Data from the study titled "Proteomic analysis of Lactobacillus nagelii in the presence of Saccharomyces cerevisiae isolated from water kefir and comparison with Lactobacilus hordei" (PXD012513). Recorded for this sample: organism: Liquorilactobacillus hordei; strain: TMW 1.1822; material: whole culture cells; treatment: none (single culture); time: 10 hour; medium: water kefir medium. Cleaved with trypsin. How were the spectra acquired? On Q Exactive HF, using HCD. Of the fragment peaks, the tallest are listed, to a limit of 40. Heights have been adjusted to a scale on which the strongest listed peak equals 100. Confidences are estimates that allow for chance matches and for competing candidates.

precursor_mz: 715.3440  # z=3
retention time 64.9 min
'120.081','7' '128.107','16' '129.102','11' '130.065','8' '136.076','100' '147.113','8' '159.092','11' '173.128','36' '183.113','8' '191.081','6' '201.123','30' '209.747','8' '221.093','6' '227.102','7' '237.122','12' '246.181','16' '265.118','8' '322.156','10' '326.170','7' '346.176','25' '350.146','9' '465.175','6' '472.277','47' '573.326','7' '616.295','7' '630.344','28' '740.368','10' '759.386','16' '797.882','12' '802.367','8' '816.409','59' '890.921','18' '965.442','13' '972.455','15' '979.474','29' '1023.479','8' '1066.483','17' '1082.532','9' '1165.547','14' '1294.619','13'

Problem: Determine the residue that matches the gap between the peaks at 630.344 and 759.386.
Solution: With a residue mass of 129.043, glutamate (E) matches the gap of 129.042.

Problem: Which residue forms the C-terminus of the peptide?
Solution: Lysine, written K.

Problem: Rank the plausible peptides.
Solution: {"VTYWDGKSEVYGEGTPEVK": "99%"}

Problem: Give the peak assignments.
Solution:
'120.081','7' [?] '128.107','16' [?] '129.102','11' [y1-H2O] '130.065','8' [?] '136.076','100' [imm(Y)] '147.113','8' [y1] '159.092','11' [imm(W)] '173.128','36' [a2] '183.113','8' [b2-H2O] '191.081','6' [?] '201.123','30' [b2] '209.747','8' [?] '221.093','6' [internal YG] '227.102','7' [internal PE] '237.122','12' [internal TY-CO] '246.181','16' [y2] '265.118','8' [internal TY] '322.156','10' [?] '326.170','7' [internal PEV] '346.176','25' [b3-H2O] '350.146','9' [?] '465.175','6' [internal YWD] '472.277','47' [y4] '573.326','7' [y5] '616.295','7' [?] '630.344','28' [y6] '740.368','10' [y14 2+] '759.386','16' [y7] '797.882','12' [y15 2+] '802.367','8' [?] '816.409','59' [y8] '890.921','18' [y16 2+] '965.442','13' [?] '972.455','15' [y17 2+] '979.474','29' [y9] '1023.479','8' [?] '1066.483','17' [b9] '1082.532','9' [?] '1165.547','14' [b10] '1294.619','13' [y12]

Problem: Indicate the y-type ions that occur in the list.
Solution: y1, y2, y4, y5, y6, y7, y8, y9, y12, y14, y15, y16 and y17.